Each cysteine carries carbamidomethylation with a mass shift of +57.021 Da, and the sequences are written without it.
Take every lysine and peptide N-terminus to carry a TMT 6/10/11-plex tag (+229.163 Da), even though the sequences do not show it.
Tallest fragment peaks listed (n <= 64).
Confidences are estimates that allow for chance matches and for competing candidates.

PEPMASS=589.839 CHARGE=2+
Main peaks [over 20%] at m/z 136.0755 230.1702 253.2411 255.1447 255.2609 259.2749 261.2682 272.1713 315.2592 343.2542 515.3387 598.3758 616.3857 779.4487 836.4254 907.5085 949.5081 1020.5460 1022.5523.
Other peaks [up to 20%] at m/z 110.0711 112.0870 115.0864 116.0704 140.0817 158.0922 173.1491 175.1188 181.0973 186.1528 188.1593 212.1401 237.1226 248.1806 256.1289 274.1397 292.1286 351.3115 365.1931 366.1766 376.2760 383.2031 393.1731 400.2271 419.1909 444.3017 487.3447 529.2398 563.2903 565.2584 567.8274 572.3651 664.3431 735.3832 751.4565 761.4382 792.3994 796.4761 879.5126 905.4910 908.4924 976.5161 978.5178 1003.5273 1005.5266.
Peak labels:
- 175.12: y1
- 272.17: y2
- 400.23: y3
- 563.29: y4
- 664.34: y5
- 735.38: y6
- 836.43: y7
- 343.25: b1
- 444.30: b2
- 515.34: b3
- 616.39: b4
- 779.45: b5
- 907.51: b6
- 158.09: y1-17
- 255.14: y2-17
- 383.20: y3-17
- 598.38: b4-18
- 761.44: b5-18
- 315.26: a1
- 487.34: a3
- 751.46: a5
- 879.51: a6
- 256.13: int(TAT-18)
- 274.14: int(TAT)
- 112.09: immonium R-17
- 136.08: immonium Y
- 230.17: cleaved tag
Peptide matches:
1) ITATYQPR	99%
Modifications: only the fixed ones; Elemental formula: C50[13C]4H88N13[15N]O15; Calculated monoisotopic mass: 1177.6658 Da; Explained intensity: 45%; Backbone bonds with an ion: 7 of 7; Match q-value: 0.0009; Precursor neutral mass: 1177.663 Da

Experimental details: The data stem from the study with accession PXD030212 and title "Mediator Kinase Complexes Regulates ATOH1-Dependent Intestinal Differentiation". organism=Mus musculus. Sample conditions: material: small intestinal organoids. The digest was prepared with trypsin. The instrument in this experiment was Orbitrap Exploris 480.